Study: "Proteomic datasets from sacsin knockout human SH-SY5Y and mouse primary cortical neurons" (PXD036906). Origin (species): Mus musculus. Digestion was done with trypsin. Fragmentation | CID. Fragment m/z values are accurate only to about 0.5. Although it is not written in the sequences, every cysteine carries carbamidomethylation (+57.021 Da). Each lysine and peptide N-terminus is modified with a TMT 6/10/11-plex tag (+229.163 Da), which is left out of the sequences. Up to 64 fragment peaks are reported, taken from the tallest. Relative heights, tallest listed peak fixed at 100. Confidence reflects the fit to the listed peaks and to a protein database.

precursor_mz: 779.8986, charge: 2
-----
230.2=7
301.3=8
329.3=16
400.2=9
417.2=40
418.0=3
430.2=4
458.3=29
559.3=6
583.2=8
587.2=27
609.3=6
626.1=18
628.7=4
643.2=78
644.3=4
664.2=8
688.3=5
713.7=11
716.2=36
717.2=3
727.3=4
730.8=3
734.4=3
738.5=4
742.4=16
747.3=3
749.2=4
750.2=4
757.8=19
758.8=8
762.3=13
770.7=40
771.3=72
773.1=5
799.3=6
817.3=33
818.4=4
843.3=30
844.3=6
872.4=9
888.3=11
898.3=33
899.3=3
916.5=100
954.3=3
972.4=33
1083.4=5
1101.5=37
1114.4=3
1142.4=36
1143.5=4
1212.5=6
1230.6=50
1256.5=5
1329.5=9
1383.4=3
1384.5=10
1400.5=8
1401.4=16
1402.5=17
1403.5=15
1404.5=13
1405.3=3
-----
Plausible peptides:
1. VEEETVPENGAR (confident, 99%)
Chemical formula: C62[13C]4H108N17[15N]O25
Precursor mass error: -0.7 ppm
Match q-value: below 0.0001
Protein: E3 ubiquitin-protein ligase HECW1 (Hecw1, Q8K4P8)
Taxon: Mus musculus
Observed mass: 1557.783 Da
Labelled peaks:
- 301.3: a1
- 329.3: b1
- 400.2: y4-NH3
- 417.2: y4
- 418.0: y4 isotope
- 430.2: a2
- 458.3: b2
- 559.3: a3
- 587.2: b3
- 626.1: y6-NH3
- 643.2: y6
- 644.3: y6 isotope
- 688.3: a4
- 716.2: b4
- 717.2: b4 isotope
- 742.4: y7
- 770.7: precursor-H2O++
- 799.3: b5-H2O
- 817.3: b5
- 818.4: b5 isotope
- 843.3: y8
- 844.3: y8 isotope
- 898.3: b6-H2O
- 899.3: b6-H2O isotope
- 916.5: b6
- 954.3: y9-H2O
- 972.4: y9
- 1083.4: y10-H2O
- 1101.5: y10
- 1142.4: b8
- 1143.5: b8 isotope
- 1212.5: y11-H2O
- 1230.6: y11
- 1256.5: b9
- 1384.5: b11